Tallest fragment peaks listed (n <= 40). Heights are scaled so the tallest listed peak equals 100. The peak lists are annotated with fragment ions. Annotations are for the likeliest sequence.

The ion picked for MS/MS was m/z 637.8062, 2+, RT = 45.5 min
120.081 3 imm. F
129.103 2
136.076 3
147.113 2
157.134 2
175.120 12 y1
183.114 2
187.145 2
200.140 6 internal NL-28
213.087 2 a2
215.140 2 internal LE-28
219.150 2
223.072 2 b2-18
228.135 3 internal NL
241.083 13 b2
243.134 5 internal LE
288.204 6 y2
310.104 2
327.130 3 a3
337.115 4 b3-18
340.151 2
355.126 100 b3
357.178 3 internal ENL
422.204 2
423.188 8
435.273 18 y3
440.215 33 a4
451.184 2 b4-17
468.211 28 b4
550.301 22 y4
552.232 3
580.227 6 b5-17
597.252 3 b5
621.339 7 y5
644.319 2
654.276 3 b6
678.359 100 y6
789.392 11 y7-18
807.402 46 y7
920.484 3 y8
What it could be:
1) [-17.0265]-QENLEGADFLR [almost certain, 99%]
Formula: C55H83N15O20 | Explained intensity: 93%

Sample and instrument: Source organism: Homo sapiens. The peptides come from proteins digested with trypsin. The fragmentation method was HCD.